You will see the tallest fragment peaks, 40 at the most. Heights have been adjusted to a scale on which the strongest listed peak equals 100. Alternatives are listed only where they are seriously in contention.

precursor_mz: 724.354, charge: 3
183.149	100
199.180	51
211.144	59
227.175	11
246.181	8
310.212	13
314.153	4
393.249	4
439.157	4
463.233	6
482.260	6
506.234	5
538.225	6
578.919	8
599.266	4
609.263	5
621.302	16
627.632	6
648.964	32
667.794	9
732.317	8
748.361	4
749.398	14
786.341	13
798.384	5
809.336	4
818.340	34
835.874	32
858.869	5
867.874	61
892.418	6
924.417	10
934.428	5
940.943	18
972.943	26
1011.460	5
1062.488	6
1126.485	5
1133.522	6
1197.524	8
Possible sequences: {"LIPIVGDEHADM(+15.99)DKGTGC(+57.02)VK": "99%"}
Modifications: oxidation on M12 and carbamidomethylation on C18
Theoretical neutral mass: 2170.0398 Da
Intensity explained: 93%
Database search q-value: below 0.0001
Taxon: Aliivibrio salmonicida
Observed mass: 2170.040 Da
Stretches of unproven order: G6-D7, M12-D13, G15-T16, G17-C18, V19-K20
Peak labels:
m/z 183.149: int(IP-CO)
m/z 199.180: a2
m/z 211.144: int(IP)
m/z 227.175: b2
m/z 246.181: y2
m/z 310.212: int(PIV)
m/z 439.157: int(GDEH)
m/z 463.233: y4
m/z 482.260: int(PIVGD)
m/z 506.234: y9 2+
m/z 599.266: y11 2+
m/z 621.302: y6
m/z 648.964: y18 3+
m/z 667.794: y12 2+
m/z 732.317: y13 2+
m/z 749.398: y7
m/z 786.341: y15-CH4SO 2+
m/z 809.336: y15-H2O 2+
m/z 818.340: y15 2+
m/z 835.874: y16-CH4SO 2+
m/z 858.869: y16-H2O 2+
m/z 867.874: y16 2+
m/z 892.418: y17-CH4SO 2+
m/z 924.417: y17 2+
m/z 940.943: y18-CH4SO 2+
m/z 972.943: y18 2+
m/z 1011.460: y9
m/z 1062.488: y10-CH4SO
m/z 1126.485: y10
m/z 1133.522: y11-CH4SO
m/z 1197.524: y11

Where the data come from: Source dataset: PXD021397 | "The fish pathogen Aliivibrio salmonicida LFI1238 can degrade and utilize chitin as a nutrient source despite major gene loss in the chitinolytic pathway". Material from Aliivibrio salmonicida LFI1238 was analysed. Recorded for this sample: strain: LFI1238; medium: minimal medium with 1% beta-chitin as sole carbon source; time: mid-exponential phase. Peptides were produced with trypsin as the protease. Spectra from Q Exactive, fragmentation method HCD.